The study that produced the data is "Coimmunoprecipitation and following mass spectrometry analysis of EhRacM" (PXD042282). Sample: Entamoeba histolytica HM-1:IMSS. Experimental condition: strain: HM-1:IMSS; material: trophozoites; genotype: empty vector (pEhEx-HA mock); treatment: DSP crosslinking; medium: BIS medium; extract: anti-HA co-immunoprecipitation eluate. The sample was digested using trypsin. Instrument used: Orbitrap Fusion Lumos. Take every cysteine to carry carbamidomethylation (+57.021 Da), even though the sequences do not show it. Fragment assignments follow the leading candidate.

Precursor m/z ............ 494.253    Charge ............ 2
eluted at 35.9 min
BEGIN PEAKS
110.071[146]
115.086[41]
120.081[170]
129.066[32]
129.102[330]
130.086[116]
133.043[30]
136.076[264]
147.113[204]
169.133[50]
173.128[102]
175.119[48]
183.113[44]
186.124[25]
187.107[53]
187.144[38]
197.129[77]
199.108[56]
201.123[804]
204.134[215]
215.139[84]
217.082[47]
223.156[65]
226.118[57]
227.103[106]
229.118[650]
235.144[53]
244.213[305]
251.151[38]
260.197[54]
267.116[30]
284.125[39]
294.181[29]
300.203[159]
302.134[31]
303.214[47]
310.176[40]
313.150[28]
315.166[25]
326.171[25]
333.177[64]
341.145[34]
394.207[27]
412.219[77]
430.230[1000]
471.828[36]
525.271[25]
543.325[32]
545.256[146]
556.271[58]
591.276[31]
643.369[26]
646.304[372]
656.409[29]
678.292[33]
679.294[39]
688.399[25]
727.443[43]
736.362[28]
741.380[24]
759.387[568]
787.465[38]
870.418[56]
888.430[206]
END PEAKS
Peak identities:
  147.113 y1 +K
  204.134 y2 +G
  333.177 y3 +E
  430.230 y4 +P
  545.256 y5 +D
  646.304 y6 +T
  759.387 y7 +I
  888.430 y8 +E
  229.118 b2 +VE
  129.102 y1-H2O
  130.086 y1-NH3
  186.124 y2-H2O
  187.107 y2-NH3
  315.166 y3-H2O
  412.219 y4-H2O
  741.380 y7-H2O
  870.418 y8-H2O
  201.123 a2
  187.144 internal IT-CO
  197.129 internal IT-H2O
  199.108 internal PE-CO
  215.139 internal IT
  217.082 internal TD
  227.103 internal PE
  284.125 internal PEG
Match: VEITDPEGK
Conf.: 0.99
Mods: none
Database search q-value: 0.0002
Protein's organism: Entamoeba histolytica
Order taken from the database: none